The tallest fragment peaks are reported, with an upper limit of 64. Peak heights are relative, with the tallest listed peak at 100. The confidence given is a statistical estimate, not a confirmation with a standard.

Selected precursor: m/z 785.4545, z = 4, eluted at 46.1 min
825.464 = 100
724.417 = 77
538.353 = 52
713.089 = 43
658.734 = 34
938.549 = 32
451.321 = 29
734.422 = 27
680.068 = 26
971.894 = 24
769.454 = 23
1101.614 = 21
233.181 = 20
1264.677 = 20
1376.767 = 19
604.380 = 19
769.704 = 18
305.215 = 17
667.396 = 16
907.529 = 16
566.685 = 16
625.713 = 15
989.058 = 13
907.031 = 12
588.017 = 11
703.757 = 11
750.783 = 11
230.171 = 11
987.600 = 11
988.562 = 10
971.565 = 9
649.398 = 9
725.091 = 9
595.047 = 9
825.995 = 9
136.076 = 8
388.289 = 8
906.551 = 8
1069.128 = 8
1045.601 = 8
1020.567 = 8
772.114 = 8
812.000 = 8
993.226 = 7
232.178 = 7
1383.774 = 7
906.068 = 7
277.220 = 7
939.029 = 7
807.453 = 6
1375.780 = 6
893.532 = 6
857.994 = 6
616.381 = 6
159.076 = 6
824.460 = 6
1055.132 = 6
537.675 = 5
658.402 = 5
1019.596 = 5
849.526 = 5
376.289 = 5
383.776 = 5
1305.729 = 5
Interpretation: (tmtpro)-M(ox)K(tmtpro)ETQK(tmtpro)SIYYITGESK(tmtpro)
Estimated confidence: confident
Modified residues: a TMTpro tag on the N-terminus, oxidation on M1, a TMTpro tag on K2, a TMTpro tag on K6 and a TMTpro tag on K16
Chemical formula: C116[13C]28H236N24[15N]8O41S
Monoisotopic mass: 3137.7789 Da
Explained intensity: 52%
Bond coverage: 9 of 15
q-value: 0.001
Taxon: Homo sapiens
Residues the ladder does not order: M1-S7
Annotation: imm Y at 136.076, int. TG at 159.076, tag ion at 305.215, y1+ at 451.321, y2+ at 538.353, b7+++ at 588.017, b8+++ at 625.713, y3+ at 667.396, b9+++ at 680.068, y4+ at 724.417, b10+++ at 734.422, precursor-CH4SO++++ at 769.454, precursor-CH4SO++++ iso1 at 769.704, b11+++ at 772.114, y5-H2O+ at 807.453, y5+ at 825.464, y6+ at 938.549, b9++ at 1019.596, y7+ at 1101.614, y8+ at 1264.677

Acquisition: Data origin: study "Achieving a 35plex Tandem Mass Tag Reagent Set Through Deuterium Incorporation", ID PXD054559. This sample is of Homo sapiens origin. The sample: material: cells. Digestion: trypsin. Fragmentation type: HCD.